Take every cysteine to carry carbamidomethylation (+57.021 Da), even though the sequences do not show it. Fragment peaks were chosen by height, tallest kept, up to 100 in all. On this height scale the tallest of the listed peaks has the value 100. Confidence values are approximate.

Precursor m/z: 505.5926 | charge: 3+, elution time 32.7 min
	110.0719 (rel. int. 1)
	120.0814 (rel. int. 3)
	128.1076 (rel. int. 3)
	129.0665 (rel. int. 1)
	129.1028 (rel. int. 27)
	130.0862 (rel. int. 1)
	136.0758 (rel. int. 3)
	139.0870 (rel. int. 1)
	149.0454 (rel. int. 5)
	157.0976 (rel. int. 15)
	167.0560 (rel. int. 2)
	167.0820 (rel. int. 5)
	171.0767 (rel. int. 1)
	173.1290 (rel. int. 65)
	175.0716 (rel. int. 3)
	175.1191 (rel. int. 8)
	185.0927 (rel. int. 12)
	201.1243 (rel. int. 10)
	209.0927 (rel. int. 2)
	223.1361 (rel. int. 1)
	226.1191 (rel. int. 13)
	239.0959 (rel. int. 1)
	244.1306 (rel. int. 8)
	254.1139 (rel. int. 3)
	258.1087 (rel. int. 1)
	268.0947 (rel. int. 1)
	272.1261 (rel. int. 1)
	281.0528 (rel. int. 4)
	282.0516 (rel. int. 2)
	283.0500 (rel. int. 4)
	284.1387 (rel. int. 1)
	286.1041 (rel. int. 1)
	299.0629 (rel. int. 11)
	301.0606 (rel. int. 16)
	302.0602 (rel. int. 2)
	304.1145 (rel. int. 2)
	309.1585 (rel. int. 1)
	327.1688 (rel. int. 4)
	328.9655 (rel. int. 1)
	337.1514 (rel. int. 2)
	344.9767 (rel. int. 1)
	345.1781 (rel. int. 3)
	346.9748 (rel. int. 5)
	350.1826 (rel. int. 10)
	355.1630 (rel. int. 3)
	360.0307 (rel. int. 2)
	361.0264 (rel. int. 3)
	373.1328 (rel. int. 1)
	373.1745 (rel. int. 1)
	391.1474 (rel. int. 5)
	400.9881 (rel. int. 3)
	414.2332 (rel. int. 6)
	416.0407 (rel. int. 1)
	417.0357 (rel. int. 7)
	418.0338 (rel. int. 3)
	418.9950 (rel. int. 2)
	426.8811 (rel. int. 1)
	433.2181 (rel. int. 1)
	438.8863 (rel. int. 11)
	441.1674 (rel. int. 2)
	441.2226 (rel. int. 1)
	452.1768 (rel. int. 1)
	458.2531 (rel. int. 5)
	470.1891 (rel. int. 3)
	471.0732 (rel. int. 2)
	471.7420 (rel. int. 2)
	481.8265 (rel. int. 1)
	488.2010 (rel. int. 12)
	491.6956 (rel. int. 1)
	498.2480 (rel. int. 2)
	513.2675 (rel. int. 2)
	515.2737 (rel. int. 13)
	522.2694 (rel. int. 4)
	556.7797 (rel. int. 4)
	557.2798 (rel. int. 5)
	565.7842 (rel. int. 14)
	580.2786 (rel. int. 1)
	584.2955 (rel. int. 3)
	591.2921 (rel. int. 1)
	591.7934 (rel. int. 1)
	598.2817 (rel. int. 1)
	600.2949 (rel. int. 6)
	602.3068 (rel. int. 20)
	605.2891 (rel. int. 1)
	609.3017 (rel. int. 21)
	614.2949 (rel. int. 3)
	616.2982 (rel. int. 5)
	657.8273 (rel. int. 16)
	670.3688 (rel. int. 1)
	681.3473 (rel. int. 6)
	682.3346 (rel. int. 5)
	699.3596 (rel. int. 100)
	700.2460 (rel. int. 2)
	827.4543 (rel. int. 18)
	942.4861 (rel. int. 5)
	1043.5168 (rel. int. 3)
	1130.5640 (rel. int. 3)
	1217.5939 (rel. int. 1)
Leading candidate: SLPSSTDKPSGPWR
P(correct): 0.99
Chemical formula: C66H103N19O22 | Calculated monoisotopic mass: 1513.7525 Da | Precursor error: +2.3 ppm | Matched intensity: 73% | Backbone bonds with an ion: 11 of 13 | Protein match: Angiopoietin-related protein 2 (ANGPTL2, Q9UKU9) | Location: 263-276 | Measured neutral mass: 1513.756 Da
Fragment assignments: 699.3596 y_6 | 173.1290 a_2 | 609.3017 y_11²⁺ | 602.3068 y_5 | 827.4543 y_7 | 657.8273 y_12²⁺ | 157.0976 PS-CO internal | 565.7842 y_10²⁺ | 515.2737 y_4 | 185.0927 PS internal | 488.2010 PSSTD internal | 438.8863 y_12³⁺ | 350.1826 y_6²⁺ | 201.1243 b_2 | 244.1306 DK internal | 175.1191 y_1 | 681.3473 y_6-H2O | 414.2332 y_7²⁺ | 600.2949 y_11-H2O²⁺ | 616.2982 PSSTDK internal | 942.4861 y_8 | 557.2798 y_10-H2O²⁺ isotope | 458.2531 y_3 | 391.1474 SSTD internal | 167.0820 PS-H2O internal | 682.3346 y_6-NH3 | 327.1688 TDK-H2O internal | 522.2694 y_9²⁺ | 556.7797 y_10-H2O²⁺ | 254.1139 PSS-H2O internal | 1130.5640 y_10 | 584.2955 y_5-H2O | 175.0716 SS internal | 345.1781 TDK internal | 471.7420 y_8²⁺ | 513.2675 y_9-H2O²⁺ | 498.2480 y_4-NH3 | 304.1145 STD internal | 286.1041 STD-H2O internal | 272.1261 PSS internal | 373.1745 PSST internal | 284.1387 PW internal | 1217.5939 y_11 | 441.2226 y_3-NH3

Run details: The sample was obtained from Homo sapiens. Fragment ions were generated by HCD.